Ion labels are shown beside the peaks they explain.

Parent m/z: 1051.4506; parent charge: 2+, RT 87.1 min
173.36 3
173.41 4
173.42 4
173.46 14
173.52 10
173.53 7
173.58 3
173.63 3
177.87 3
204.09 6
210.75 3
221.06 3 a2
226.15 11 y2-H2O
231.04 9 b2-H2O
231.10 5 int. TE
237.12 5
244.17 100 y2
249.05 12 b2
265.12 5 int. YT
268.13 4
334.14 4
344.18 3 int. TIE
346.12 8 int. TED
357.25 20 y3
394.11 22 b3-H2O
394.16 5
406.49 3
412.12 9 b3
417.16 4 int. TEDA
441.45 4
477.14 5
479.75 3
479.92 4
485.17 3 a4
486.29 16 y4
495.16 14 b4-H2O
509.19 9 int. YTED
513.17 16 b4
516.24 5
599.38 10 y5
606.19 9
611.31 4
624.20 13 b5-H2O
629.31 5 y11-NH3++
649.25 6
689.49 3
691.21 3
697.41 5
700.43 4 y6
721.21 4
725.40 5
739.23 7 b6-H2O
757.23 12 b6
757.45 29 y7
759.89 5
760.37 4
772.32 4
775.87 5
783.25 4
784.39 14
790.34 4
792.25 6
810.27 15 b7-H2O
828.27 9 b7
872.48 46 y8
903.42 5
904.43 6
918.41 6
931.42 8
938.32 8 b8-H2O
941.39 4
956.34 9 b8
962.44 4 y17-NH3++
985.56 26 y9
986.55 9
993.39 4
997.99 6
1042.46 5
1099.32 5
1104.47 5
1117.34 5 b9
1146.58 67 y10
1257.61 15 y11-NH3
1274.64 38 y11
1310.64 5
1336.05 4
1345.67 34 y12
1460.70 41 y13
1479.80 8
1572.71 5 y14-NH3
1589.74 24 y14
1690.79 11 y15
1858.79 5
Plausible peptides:
1) C[Carboxymethyl]SYTEDAQC[Carboxymethyl]IDGTIEIPK [0.99]
Mods: carboxymethylation on C1 and carboxymethylation on C9; Mass error: -0.0 ppm; Backbone bonds with an ion: 15 of 17; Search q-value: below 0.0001; Neutral mass: 2100.887 Da; Order taken from the database: C1-S2, P17-K18

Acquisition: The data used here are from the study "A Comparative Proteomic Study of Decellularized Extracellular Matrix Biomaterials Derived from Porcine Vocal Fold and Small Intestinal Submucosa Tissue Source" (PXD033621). Organism(s): Sus scrofa. Recorded for this sample: material: vocal fold; treatment: native (not decellularized). Protease for the digest: trypsin. The data come from Orbitrap Fusion.